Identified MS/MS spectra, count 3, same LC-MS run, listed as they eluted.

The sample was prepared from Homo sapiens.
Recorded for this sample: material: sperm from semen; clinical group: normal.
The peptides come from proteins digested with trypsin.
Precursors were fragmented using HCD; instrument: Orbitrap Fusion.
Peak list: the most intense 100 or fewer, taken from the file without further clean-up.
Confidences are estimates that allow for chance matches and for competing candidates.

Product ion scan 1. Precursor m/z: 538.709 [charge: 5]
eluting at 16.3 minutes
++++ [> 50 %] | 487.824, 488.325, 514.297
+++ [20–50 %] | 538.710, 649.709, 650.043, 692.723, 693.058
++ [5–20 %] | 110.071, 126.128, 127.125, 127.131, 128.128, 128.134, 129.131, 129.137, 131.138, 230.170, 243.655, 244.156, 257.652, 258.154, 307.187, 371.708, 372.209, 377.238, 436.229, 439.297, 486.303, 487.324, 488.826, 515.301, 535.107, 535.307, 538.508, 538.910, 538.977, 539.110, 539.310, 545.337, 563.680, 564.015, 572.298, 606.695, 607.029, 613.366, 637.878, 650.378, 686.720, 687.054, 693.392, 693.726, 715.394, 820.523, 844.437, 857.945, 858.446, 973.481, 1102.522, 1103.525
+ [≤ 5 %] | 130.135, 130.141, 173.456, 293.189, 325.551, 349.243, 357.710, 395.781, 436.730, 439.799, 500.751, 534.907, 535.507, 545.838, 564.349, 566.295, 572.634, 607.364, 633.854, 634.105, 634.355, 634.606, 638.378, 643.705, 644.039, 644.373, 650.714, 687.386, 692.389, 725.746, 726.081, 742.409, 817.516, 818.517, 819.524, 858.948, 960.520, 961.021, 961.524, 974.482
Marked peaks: 487.82 (y5++) | 514.30 (b2) | 488.33 (y5++ 13C) | 693.06 (y13+++ 13C) | 692.72 (y13+++) | 538.71 (p^5 13C) | 649.71 (y12+++) | 650.04 (y12+++ 13C) | 257.65 (b2++) | 515.30 (b2 13C) | 371.71 (b4++) | 693.39 (y13+++ 13C2) | 538.51 (p^5) | 377.24 (b1) | 563.68 (y10+++) | 538.91 (p^5 13C2) | 488.83 (y5++ 13C2) | 606.70 (y11+++) | 545.34 (y6++) | 650.38 (y12+++ 13C2) | 564.02 (y10+++ 13C) | 607.03 (y11+++ 13C) | 230.17 (cleaved tag) | 127.13 (tag reporter) | 126.13 (tag reporter) | 128.13 (tag reporter) | 486.30 (a2) | 127.13 (tag reporter) | 858.45 (b11++ 13C) | 436.23 (b5++) | 857.95 (b11++) | 535.11 (p-NH3^5) | 439.30 (y4++) | 129.13 (tag reporter) | 539.11 (p^5 13C3) | 307.19 (b3++) | 613.37 (b3) | 535.31 (p-NH3^5 13C) | 372.21 (b4++ 13C) | 129.14 (tag reporter) | 128.13 (tag reporter) | 110.07 (imm. H) | 637.88 (y8++) | 258.15 (b2++ 13C) | 131.14 (tag reporter) | 572.30 (b11+++) | 693.73 (y13+++ 13C3) | 726.08 (y14+++ 13C) | 564.35 (y10+++ 13C2) | 572.63 (b11+++ 13C) | 436.73 (b5++ 13C) | 607.36 (y11+++ 13C2) | 545.84 (y6++ 13C) | 534.91 (p-H2O^5) | 395.78 (y3++) | 130.14 (tag reporter) | 638.38 (y8++ 13C) | 500.75 (b6++) | 725.75 (y14+++) | 742.41 (b4) | 130.14 (tag reporter) | 535.51 (p-NH3^5 13C2) | 650.71 (y12+++ 13C3) | 325.55 (y5+++) | 349.24 (a1) | 439.80 (y4++ 13C) | 858.95 (b11++ 13C2)
Possible sequences:
1. [TMT6plex]-FHVEEEGK[TMT6plex]GQDPSGK[TMT6plex]K[TMT6plex] isolated at M+1 - very strong, 99%
Explained intensity: 81% | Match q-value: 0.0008

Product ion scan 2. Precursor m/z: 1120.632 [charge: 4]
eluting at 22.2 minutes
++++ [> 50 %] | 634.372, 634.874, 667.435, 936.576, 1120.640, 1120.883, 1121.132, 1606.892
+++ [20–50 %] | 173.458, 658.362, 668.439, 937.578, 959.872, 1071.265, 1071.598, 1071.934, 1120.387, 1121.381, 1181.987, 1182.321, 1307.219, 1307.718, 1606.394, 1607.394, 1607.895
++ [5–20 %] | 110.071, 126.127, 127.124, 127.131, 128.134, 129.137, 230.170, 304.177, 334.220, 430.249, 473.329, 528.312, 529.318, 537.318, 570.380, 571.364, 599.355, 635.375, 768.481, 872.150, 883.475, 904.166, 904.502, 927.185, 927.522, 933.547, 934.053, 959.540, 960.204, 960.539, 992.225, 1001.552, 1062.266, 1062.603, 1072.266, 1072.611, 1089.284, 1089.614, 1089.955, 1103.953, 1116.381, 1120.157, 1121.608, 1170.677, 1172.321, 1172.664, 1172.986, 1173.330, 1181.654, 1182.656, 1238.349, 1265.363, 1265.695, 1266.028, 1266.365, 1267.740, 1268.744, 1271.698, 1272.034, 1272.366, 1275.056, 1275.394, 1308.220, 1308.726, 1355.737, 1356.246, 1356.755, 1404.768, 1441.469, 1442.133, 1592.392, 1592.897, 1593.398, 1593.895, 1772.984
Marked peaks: 1120.88 (p++++ 13C2) | 667.44 (y4) | 634.37 (y10++) | 1120.64 (p++++ 13C) | 1606.89 (b25++ 13C) | 1121.13 (p++++ 13C3) | 634.87 (y10++ 13C) | 936.58 (y7) | 1607.39 (b25++ 13C2) | 1606.39 (b25++) | 1120.39 (p++++) | 1071.93 (b25+++ 13C2) | 1071.60 (b25+++ 13C) | 1071.27 (b25+++) | 1307.72 (b19++ 13C) | 1182.32 (b28+++ 13C2) | 1181.99 (b28+++ 13C) | 1307.22 (b19++) | 668.44 (y4 13C) | 1607.90 (b25++ 13C3) | 937.58 (y7 13C) | 658.36 (b4) | 570.38 (y3) | 1181.65 (b28+++) | 1182.66 (b28+++ 13C3) | 599.36 (int. PPPPPL) | 1072.27 (b25+++ 13C3) | 1308.22 (b19++ 13C2) | 1356.25 (b20++ 13C) | 883.48 (b6) | 473.33 (y2) | 904.17 (b20+++) | 1267.74 (y10) | 904.50 (b20+++ 13C) | 635.38 (y10++ 13C2) | 768.48 (y5) | 110.07 (imm. H) | 1355.74 (b20++) | 1356.76 (b20++ 13C2) | 1308.73 (b19++ 13C3) | 933.55 (y16++) | 128.13 (tag reporter) | 1170.68 (y9) | 230.17 (cleaved tag) | 528.31 (y8-H2O++) | 334.22 (y4++) | 430.25 (b2) | 1268.74 (y10 13C) | 127.12 (tag reporter) | 537.32 (y8++) | 127.13 (tag reporter) | 126.13 (tag reporter) | 934.05 (y16++ 13C) | 129.14 (tag reporter)
Possible sequences:
1. [TMT6plex]-AEVEPQPQPEPTPVREEIK[TMT6plex]PPPPPLPPHPATPPPK[TMT6plex] isolated at M+1 - very strong, 99%
Explained intensity: 74% | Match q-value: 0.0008

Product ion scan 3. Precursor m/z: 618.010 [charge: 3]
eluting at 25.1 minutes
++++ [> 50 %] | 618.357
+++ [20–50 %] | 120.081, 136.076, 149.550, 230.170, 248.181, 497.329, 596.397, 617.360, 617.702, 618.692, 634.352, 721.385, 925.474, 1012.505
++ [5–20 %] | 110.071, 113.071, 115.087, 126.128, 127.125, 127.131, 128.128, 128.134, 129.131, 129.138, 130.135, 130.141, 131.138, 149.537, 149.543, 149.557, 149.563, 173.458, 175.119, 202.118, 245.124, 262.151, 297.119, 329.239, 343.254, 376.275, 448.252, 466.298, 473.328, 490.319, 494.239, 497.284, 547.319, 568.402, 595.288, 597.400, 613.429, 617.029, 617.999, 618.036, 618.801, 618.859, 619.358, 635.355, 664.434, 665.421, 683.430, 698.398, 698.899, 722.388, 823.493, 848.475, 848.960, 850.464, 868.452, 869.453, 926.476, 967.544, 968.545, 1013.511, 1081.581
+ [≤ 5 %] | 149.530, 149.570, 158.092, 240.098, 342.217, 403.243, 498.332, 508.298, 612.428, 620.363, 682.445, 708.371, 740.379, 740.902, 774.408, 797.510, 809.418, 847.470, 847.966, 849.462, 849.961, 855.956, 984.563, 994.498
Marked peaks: 721.39 (y7) | 1012.51 (y10) | 596.40 (b4) | 925.47 (y9) | 120.08 (imm. F) | 634.35 (y6) | 497.33 (b3) | 230.17 (cleaved tag) | 343.25 (b1) | 868.45 (y8) | 1013.51 (y10 13C) | 683.43 (b5) | 722.39 (y7 13C) | 448.25 (y4) | 175.12 (y1) | 128.13 (tag reporter) | 128.13 (tag reporter) | 568.40 (a4) | 926.48 (y9 13C) | 127.13 (tag reporter) | 129.14 (tag reporter) | 126.13 (tag reporter) | 131.14 (tag reporter) | 597.40 (b4 13C) | 127.13 (tag reporter) | 130.14 (tag reporter) | 130.14 (tag reporter) | 129.13 (tag reporter) | 547.32 (y5) | 245.12 (y2-NH3) | 635.36 (y6 13C) | 869.45 (y8 13C) | 497.28 (int. PGVSR) | 262.15 (y2) | 665.42 (b5-H2O) | 994.50 (y10-H2O) | 158.09 (y1-NH3) | 498.33 (b3 13C)
Possible sequences:
1. [TMT6plex]-LPGVSRSGFSSVSVSR isolated at M+1 - strong, 90%
Explained intensity: 48% | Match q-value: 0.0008